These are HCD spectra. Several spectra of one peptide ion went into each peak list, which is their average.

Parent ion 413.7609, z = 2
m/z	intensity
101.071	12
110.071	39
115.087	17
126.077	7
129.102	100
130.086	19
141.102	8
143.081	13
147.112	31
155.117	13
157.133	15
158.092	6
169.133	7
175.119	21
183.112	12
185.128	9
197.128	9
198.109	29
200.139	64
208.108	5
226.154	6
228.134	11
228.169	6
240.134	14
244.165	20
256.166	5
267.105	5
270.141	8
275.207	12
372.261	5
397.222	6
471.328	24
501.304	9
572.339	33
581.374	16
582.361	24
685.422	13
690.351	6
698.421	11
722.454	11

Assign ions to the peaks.
147.11 is y(1) +K, 275.21 is y(2) +K, 471.33 is y(4) +PV, 228.13 is b(2) +NI, 129.10 is y(1)-H2O, 130.09 is y(1)-NH3, 582.36 is y(5)-NH3, 200.14 is a(2), 101.07 is immonium Q

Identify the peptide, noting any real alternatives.
- NIQPVKK | 99%

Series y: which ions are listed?
y1, y2 and y4.

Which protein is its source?
Exodeoxyribonuclease 7 large subunit (xseA, P04994), residues 444 to 450.

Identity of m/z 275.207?
It is y(2) at m/z 275.207: the last 2 residues (KK), charge 1+.

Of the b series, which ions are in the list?
b2.